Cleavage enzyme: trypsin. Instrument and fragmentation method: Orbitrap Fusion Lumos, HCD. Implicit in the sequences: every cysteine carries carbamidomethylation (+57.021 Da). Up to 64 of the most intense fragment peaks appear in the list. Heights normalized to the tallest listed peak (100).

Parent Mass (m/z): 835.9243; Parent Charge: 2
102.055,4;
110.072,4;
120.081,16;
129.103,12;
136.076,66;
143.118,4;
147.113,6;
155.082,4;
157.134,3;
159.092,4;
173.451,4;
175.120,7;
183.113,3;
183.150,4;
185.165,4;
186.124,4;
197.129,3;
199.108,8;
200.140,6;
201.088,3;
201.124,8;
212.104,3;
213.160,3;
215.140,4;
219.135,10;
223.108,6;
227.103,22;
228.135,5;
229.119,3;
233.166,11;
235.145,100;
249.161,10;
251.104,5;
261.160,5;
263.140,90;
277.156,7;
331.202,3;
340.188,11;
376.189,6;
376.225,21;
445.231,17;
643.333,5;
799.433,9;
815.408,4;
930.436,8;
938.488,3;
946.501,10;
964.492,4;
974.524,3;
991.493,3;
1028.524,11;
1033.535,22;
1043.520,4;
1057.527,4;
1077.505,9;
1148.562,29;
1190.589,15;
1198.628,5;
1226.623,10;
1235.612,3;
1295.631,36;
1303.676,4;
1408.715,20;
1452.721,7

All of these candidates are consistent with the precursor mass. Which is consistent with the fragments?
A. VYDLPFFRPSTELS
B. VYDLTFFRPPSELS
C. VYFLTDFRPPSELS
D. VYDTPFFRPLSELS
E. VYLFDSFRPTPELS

The peptide is VYLFDSFRPTPELS (E). The counts of b and y ions that match are 4 for A, 4 for B, 5 for C, 4 for D and 14 for E.

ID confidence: very strong, 99%
Annotated peaks:
a2: 235.145
b2: 263.140
imm. Y: 136.076
y11: 1295.631
y10: 1148.562
y9: 1033.535
internal PE: 227.103
b3: 376.225
y12: 1408.715
y4: 445.231
imm. F: 120.081
internal LF-CO: 233.166
internal PEL: 340.188
b8: 1028.524
internal YL-CO: 249.161
y8: 946.501
b10: 1226.623
y2: 219.135
y7: 799.433
y2-H2O: 201.124
internal PT: 199.108
internal YL: 277.156
b12: 1452.721
internal LFD: 376.189
y6: 643.333
internal LF: 261.160
a10: 1198.628
imm. E: 102.055